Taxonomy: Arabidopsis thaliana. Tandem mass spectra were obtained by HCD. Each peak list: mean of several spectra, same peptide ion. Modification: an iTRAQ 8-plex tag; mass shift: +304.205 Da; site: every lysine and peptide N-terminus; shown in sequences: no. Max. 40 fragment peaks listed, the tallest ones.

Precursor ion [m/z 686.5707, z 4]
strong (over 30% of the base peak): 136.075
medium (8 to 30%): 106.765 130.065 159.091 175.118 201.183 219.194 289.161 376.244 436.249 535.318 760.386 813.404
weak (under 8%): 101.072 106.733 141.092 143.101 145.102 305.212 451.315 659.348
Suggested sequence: MVYDYYASGAEDQWTLQENR, good
PTMs: only the fixed ones
Molecular formula: C114[13C]7H175N30[15N]O40S
Calculated monoisotopic mass: 2742.2538 Da
Cleavages seen: 7 of 19
Order taken from the database: Y3-D4, Y5-W14, L16-E18
Peak annotations: 101.072 immonium Q, 136.075 immonium Y, 159.091 immonium W, 175.118 y1, 289.161 y2, 305.212 tag ion, 436.249 b1, 535.318 b2, 659.348 y5, 760.386 y6, 813.404 b4